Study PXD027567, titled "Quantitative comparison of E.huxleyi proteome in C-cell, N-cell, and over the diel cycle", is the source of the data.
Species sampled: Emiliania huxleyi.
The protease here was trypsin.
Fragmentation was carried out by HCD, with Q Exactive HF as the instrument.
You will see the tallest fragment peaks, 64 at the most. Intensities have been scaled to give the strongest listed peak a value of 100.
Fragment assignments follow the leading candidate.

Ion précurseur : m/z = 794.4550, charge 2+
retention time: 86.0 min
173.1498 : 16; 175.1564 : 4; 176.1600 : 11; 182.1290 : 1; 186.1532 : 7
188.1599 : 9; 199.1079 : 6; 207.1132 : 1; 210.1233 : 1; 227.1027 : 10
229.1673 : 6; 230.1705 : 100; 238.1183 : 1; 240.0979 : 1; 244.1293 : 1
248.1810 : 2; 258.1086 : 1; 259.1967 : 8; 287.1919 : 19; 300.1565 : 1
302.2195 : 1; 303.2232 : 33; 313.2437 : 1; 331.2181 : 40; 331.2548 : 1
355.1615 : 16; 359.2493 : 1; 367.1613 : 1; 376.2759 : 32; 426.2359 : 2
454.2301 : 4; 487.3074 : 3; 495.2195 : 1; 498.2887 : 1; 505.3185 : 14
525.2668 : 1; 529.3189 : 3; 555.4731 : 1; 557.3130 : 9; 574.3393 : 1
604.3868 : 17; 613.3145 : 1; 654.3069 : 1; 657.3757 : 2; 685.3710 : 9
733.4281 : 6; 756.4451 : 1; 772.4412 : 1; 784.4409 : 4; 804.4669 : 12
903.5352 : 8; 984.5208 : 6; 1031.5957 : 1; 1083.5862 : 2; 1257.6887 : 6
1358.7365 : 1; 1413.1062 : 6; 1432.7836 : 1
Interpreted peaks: 376.2759 = y1, 505.3185 = y2, 604.3868 = y3, 733.4281 = y4, 804.4669 = y5, 903.5352 = y6, 1031.5957 = y7, 1257.6887 = y9, 331.2181 = b1, 557.3130 = b3, 685.3710 = b4, 784.4409 = b5, 984.5208 = b7, 1083.5862 = b8, 359.2493 = y1-NH3, 487.3074 = y2-H2O, 303.2232 = a1, 529.3189 = a3, 657.3757 = a4, 756.4451 = a5, 199.1079 = int(PE-CO), 227.1027 = int(PE), 240.0979 = int(EQ-H2O), 258.1086 = int(EQ), 300.1565 = int(VAE), 355.1615 = int(PEQ), 454.2301 = int(PEQV), 525.2668 = int(PEQVA), 654.3069 = int(PEQVAE), 230.1705 = whole tag
Hits:
* (tmt)-TPEQVAEVEK(tmt)	99%
Mods: a TMT 6/10/11-plex tag on the N-terminus and a TMT 6/10/11-plex tag on K10
Monoisotopic mass: 1586.8921 Da
Backbone bonds with an ion: 8 of 9
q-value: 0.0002
From protein: Uncharacterized protein (EMIHUDRAFT_447695, R1EIN3)
Location: 74-83
Species: Emiliania huxleyi
Neutral mass: 1586.895 Da
Order not shown by the fragments: P2-E3